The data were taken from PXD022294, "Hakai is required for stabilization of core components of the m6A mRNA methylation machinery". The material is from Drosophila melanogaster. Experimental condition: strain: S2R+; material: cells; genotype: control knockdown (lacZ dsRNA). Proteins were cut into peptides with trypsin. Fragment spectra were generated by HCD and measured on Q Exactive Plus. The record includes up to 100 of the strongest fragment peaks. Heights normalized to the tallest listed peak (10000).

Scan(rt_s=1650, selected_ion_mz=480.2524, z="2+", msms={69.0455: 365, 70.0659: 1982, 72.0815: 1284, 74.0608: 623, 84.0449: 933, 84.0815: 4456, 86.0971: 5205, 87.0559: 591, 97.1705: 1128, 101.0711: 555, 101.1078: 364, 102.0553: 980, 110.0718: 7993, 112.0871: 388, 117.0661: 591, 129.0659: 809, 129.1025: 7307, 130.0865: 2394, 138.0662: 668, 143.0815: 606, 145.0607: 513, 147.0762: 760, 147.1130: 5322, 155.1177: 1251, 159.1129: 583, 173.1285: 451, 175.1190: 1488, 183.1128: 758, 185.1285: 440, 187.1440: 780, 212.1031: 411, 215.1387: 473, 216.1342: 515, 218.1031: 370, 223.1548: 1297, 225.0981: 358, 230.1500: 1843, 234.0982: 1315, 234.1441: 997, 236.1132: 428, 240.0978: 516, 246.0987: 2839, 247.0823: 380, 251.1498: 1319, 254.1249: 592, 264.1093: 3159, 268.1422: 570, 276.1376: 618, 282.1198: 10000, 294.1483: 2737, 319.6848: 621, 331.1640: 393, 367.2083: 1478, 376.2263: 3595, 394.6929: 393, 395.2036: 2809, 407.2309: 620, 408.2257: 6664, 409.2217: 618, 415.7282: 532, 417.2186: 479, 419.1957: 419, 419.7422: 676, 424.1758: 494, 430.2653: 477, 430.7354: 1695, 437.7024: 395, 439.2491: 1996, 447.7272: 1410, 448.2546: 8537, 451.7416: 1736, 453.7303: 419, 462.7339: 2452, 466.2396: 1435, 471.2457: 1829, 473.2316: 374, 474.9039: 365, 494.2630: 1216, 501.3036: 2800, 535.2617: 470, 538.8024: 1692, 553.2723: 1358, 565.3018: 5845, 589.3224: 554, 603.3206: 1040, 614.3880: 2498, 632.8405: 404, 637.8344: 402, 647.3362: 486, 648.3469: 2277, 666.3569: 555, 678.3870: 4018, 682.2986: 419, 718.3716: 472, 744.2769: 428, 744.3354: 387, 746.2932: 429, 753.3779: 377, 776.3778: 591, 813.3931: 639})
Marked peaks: y1 = 147.11, y2 = 294.15, y3 = 407.23, y4 = 494.26, y5 = 565.30, y6 = 678.39, y7^2 = 408.23, y8^2 = 451.74, b2 = 145.06, b3 = 282.12, b4 = 395.20, b5 = 466.24, b6 = 553.27, b7 = 666.36, b8 = 813.39, y1-H2O = 129.10, y1-NH3 = 130.09, y2-CH4SO = 230.15, y2-H2O = 276.14, y4-CH4SO = 430.27, y5-CH4SO = 501.30, y6-CH4SO = 614.39, y7-CH4SO^2 = 376.23, y8-CH4SO^2 = 419.74, b3-H2O = 264.11, b6-H2O = 535.26, b7-H2O = 648.35, a2 = 117.07, a3 = 254.12, a4 = 367.21, prec-CH4SO^2 = 448.25, prec-H2O^2 = 471.25, internal-IA = 185.13, internal-HI-CO = 223.15, internal-SH = 225.10, internal-HI = 251.15, internal-SHIA = 409.22, internal-ASIM[Oxidation] = 419.20, imm. K-NH3 = 84.08, imm. L/I = 86.10, imm. K = 101.11, imm. H = 110.07
Candidate: GSHIASIM[Oxidation]K (99%)
Modifications: oxidation on M8
Calculated mass: 958.4906 Da
Mass error: -0.4 ppm
Bond coverage: 8 of 8
Source protein: LD11307p (Dmel\CG8545, A1Z909)
Organism: Drosophila melanogaster
Observed mass: 958.490 Da
Stretches of unproven order: none